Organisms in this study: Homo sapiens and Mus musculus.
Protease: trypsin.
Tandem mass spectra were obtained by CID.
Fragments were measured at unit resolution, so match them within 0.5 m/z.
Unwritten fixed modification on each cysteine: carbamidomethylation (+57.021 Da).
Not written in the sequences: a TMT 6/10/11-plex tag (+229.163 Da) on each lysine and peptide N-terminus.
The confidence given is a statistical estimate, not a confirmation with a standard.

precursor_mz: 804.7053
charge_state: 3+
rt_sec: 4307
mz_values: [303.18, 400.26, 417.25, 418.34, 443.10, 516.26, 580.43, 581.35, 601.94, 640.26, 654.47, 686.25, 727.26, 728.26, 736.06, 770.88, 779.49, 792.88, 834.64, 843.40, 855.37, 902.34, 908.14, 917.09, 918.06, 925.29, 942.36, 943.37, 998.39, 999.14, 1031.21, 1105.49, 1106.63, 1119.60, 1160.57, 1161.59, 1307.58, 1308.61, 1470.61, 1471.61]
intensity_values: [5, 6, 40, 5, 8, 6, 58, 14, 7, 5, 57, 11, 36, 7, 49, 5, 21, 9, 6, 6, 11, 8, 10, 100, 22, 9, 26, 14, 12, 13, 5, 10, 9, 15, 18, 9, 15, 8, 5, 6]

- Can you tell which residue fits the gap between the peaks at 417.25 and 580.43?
  The match is tyrosine (Y): gap 163.18, residue mass 163.06.

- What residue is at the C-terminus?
  R, that is, arginine.

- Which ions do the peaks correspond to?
  y2 at 303.18, y3 at 417.25, y4 at 580.43, y5 at 727.26, y6 at 855.37, y7 at 942.36, y8 at 1105.49, b4 at 686.25, b6 at 902.34, b7++ at 516.26, b8 at 1160.57, b9 at 1307.58, b9++ at 654.47, b10 at 1470.61, b10++ at 736.06, b11++ at 779.49, b12++ at 843.40, b13++ at 917.09, b14++ at 998.39, b16++ at 1119.60, y3-NH3 at 400.26, y7-NH3 at 925.29, b12-H2O++ at 834.64, b13-H2O++ at 908.14, y3 isotope at 418.34, y4 isotope at 581.35, y5 isotope at 728.26, y7 isotope at 943.37, b8 isotope at 1161.59, b9 isotope at 1308.61

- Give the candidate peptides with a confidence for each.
  MDPLSEEEFYSQFYNQR (near certain, 99%)

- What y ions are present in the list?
  y2, y3, y4, y5, y6, y7 and y8.

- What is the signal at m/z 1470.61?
  The m/z 1470.61 peak is b10, meaning the first 10 residues (MDPLSEEEFY), charge 1+.

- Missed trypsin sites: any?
  Missed sites: 0.